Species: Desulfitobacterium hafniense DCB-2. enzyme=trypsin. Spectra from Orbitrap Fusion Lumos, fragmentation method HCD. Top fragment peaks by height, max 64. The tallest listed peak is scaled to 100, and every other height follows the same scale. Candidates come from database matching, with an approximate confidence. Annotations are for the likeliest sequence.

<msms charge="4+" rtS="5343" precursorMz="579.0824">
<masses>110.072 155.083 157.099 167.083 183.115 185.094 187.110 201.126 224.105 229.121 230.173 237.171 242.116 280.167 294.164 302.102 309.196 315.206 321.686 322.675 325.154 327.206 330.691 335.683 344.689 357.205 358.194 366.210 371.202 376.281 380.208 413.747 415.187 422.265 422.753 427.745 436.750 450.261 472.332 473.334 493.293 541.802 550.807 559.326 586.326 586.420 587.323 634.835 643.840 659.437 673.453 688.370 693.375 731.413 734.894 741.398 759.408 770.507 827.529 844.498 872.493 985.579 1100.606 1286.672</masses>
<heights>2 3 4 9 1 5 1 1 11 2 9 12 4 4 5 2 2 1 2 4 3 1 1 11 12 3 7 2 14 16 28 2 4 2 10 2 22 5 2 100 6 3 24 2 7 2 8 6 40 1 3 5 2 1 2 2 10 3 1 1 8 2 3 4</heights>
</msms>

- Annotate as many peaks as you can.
  imm H (110.072), internal GP (155.083), internal PS-CO (157.099), internal PS-H2O (167.083), internal VT-H2O (183.115), internal PS (185.094), internal VT (201.126), internal GPS-H2O (224.105), internal LD (229.121), intact tag (230.173), y2++ (237.171), internal GPS (242.116), b3++ (294.164), internal DAD (302.102), b4-H2O++ (335.683), b4++ (344.689), b5-H2O++ (371.202), y1 (376.281), b5++ (380.208), internal LDAD (415.187), a2 (422.265), b6-H2O++ (427.745), b6++ (436.750), b2 (450.261), y2 (473.334), b7++ (493.293), b8-H2O++ (541.802), b8++ (550.807), a3 (559.326), b9++ (586.326), y3 (586.420), b3 (587.323), b10-H2O++ (634.835), b10++ (643.840), y4 (673.453), b4 (688.370), b11++ (693.375), a5 (731.413), b12-H2O++ (734.894), b5-H2O (741.398), b5 (759.408), y5 (770.507), y6 (827.529), a6 (844.498), b6 (872.493), b7 (985.579), b8 (1100.606), b10 (1286.672)

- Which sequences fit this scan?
  [+229.1629]-GYHTAILDADVTGPSIPK[+229.1629]
Posterior probability: 99%

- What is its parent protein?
  Iron-sulfur cluster carrier protein (Dhaf_1985, B8FRB0), residues 66 to 83.

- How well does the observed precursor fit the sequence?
  m/z calculated: 579.0768. Resulting error: +9.6 ppm.

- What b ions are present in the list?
  b2, b3, b4, b5, b6, b7, b8, b9, b10 and b11.

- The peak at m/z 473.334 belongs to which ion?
  The peak at m/z 473.334 is the ion y2, which here means the last 2 residues (PK), charge 1+.